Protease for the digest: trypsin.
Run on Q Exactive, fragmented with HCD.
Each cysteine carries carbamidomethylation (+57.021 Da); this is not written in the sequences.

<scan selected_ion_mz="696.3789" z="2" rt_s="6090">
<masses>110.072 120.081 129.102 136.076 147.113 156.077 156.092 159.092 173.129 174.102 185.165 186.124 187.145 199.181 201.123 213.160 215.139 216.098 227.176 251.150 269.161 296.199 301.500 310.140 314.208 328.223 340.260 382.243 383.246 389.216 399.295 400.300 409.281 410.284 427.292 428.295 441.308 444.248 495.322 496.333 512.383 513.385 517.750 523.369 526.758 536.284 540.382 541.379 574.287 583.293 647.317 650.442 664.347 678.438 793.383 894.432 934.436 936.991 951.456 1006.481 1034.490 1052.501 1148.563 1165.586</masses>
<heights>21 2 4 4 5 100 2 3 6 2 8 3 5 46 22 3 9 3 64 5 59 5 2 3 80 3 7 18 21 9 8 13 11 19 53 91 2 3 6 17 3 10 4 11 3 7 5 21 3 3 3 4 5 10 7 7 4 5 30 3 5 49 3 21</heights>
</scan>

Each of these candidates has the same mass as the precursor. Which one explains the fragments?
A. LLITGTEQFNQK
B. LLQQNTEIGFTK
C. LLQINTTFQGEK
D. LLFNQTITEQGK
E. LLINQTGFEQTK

A

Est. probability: 99%
Peaks accounted for:
* 120.081 = imm F
* 129.102 = y1-H2O
* 147.113 = y1
* 199.181 = a2
* 227.176 = b2
* 328.223 = int. LIT
* 340.260 = b3
* 389.216 = y3
* 441.308 = b4
* 517.750 = y9-H2O++
* 526.758 = y9++
* 536.284 = y4
* 574.287 = y10-H2O++
* 583.293 = y10++
* 647.317 = y5-NH3
* 664.347 = y5
* 793.383 = y6
* 894.432 = y7
* 934.436 = y8-NH3
* 951.456 = y8
* 1034.490 = y9-H2O
* 1052.501 = y9
* 1148.563 = y10-NH3
* 1165.586 = y10